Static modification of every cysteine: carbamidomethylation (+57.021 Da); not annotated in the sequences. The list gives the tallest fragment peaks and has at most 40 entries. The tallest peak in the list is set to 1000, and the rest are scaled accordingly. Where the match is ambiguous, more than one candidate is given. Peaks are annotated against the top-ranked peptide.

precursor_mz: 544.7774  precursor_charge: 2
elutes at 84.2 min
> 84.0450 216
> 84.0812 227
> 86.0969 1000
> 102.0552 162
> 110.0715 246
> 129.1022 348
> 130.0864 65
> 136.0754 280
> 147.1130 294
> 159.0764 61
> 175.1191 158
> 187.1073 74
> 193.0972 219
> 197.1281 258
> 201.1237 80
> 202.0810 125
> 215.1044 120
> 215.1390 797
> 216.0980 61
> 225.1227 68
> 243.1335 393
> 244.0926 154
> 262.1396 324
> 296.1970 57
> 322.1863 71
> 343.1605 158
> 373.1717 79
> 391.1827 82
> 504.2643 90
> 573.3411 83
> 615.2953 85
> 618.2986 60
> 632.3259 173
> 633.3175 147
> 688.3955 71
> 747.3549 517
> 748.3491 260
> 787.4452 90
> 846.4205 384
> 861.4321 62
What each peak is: 147.1130 (y1); 262.1396 (y2); 391.1827 (y3); 504.2643 (y4); 632.3259 (y5); 747.3549 (y6); 846.4205 (y7); 243.1335 (b2); 129.1022 (y1-H2O); 130.0864 (y1-NH3); 373.1717 (y3-H2O); 615.2953 (y5-NH3); 225.1227 (b2-H2O); 102.0552 (a1); 215.1390 (a2); 187.1073 (int VD-CO); 215.1044 (int VD); 216.0980 (int DQ-CO); 244.0926 (int DQ); 343.1605 (int VDQ); 84.0450 (immonium E-H2O); 84.0812 (immonium K-NH3); 86.0969 (immonium L/I)
Candidate: ELVDQLEDK - 99%
Mods: none; Formula: C46H77N11O19; Monoisotopic mass: 1087.5397 Da; Mass error: +0.5 ppm; Matched intensity: 72%; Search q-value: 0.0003; Source protein: RL13A, ribosomal protein 13A 60S large ribosomal subunit (RL13A, B8C0R3); Location: 151-159

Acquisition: Sample details: organism: Thalassiosira pseudonana; strain: CCMP1335; material: whole cells; treatment: zinc added (no cobalt); time: log phase; medium: EDTA-buffered trace metal seawater medium. Digestion enzyme: trypsin. Data acquired on Q Exactive.